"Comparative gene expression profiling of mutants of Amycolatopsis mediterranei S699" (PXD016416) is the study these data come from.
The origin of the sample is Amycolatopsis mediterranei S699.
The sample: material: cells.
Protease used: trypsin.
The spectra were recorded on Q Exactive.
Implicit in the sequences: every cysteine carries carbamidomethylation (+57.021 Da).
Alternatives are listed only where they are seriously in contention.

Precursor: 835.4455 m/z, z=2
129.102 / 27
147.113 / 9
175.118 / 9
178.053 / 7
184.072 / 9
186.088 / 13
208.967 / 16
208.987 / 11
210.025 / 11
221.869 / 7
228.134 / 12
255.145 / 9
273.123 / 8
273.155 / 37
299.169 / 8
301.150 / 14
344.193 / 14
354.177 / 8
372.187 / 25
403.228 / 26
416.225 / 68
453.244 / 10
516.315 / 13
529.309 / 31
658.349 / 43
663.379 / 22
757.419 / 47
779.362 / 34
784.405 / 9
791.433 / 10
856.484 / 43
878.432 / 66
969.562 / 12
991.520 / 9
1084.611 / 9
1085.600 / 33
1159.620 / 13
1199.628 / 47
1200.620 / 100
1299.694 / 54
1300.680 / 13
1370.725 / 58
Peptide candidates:
  GSGVAVDDLVVELPSGR [99%]
PTMs: none
Formula: C71H120N20O26
Precursor mass error: +4.9 ppm
Share of listed intensity explained: 43%
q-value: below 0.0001
Species: Amycolatopsis mediterranei
Measured neutral mass: 1668.876 Da
Stretches of unproven order: G1-V4, P14-G16
Fragment annotation: 175.118 is y1; 184.072 is b3-H2O; 228.134 is internal GVA; 273.155 is a4; 301.150 is b4; 344.193 is a5; 354.177 is b5-H2O; 372.187 is b5; 416.225 is y4; 453.244 is b6-H2O; 529.309 is y5; 658.349 is y6; 757.419 is y7; 856.484 is y8; 969.562 is y9; 1084.611 is y10; 1199.628 is y11